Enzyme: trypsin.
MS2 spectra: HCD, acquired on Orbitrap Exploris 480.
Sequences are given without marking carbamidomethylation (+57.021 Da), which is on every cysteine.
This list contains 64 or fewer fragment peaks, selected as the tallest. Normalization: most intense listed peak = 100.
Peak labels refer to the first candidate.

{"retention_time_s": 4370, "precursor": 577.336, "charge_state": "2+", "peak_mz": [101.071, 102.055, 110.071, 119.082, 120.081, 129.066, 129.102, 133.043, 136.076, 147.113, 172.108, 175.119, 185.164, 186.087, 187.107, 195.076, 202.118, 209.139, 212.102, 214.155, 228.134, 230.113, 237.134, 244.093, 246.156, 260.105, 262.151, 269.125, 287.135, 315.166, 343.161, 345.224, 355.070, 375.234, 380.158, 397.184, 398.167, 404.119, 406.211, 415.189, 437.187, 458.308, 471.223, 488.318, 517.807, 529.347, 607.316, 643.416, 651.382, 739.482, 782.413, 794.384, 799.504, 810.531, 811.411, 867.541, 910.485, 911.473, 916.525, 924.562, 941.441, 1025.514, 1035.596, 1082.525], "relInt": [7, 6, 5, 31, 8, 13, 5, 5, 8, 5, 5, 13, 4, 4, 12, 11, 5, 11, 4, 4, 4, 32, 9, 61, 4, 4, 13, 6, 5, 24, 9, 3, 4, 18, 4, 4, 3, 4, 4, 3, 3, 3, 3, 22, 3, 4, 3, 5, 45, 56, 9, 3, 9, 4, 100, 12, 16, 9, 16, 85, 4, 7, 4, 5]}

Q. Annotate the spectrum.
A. y1 +R (175.119), y2 +A (246.156), y3 +V (345.224), y4 +L (458.308), y5 +A (529.347), y7 +PL (739.482), y9 +GA (867.541), y10 +G (924.562), b2 +TQ (230.113), b3 +G (287.135), b5 +GA (415.189), y11-17 (1035.596), b2-18 (212.102), b3-18 (269.125), b5-18 (397.184), b5-17 (398.167), b7-18 (607.316), a2 (202.118), int GGA (186.087), imm Q (101.071)

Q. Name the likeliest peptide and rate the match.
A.
- TQGGAPLALVAR | confident, 99%
Apparently also in the isolation window: AGDVCYILSR, 2+, precursor 577.29. Ions: b2 (129.066), b3 (244.093), y2 (262.151), b4 (343.161), y3 (375.234), y4 (488.318), y5 (651.382), y6 (811.411), y7 (910.485), y8 (1025.514), y9 (1082.525)